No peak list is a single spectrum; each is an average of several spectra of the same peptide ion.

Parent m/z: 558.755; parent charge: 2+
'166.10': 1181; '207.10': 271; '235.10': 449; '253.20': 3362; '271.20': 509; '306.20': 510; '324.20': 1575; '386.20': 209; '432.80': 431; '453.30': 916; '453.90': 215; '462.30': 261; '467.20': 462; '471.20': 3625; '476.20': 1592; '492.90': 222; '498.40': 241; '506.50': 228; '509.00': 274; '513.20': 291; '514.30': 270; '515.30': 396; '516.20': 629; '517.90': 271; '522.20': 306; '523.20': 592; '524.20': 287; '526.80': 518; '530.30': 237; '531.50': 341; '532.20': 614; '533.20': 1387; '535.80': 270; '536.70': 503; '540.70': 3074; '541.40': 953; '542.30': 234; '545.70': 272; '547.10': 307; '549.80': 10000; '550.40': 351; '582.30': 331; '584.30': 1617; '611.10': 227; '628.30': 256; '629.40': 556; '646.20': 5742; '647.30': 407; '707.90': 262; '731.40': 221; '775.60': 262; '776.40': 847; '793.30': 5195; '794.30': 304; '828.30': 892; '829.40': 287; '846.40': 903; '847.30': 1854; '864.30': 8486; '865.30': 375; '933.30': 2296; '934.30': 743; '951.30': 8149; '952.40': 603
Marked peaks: 166.10 is y1 | 253.20 is y2 | 324.20 is y3 | 471.20 is y4 | 584.30 is y5 | 731.40 is y6 | 846.40 is y7 | 271.20 is b3 | 386.20 is b4 | 533.20 is b5 | 646.20 is b6 | 793.30 is b7 | 864.30 is b8 | 951.30 is b9 | 235.10 is y2-18 | 306.20 is y3-18 | 453.30 is y4-18 | 828.30 is y7-18 | 516.20 is b5-17 | 628.30 is b6-18 | 776.40 is b7-17 | 847.30 is b8-17 | 933.30 is b9-18 | 549.80 is precursor-18^2 | 647.30 is b6+i | 794.30 is b7+i | 829.40 is y7-18+i | 865.30 is b8+i | 952.40 is b9+i
Putative IDs:
- NGVDM(ox)IFASF (near certain, 99%)
PTMs: oxidation on M5 | Formula: C50H73N11O16S | Monoisotopic mass: 1115.4957 Da | Share of listed intensity explained: 79% | Bond coverage: 7 of 9 | Organism: Schizosaccharomyces pombe | Order not shown by the fragments: N1-V3

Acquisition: Organism(s): Schizosaccharomyces pombe. The spectra were recorded with CID fragmentation. MS2 resolution: low (0.5 m/z tolerance).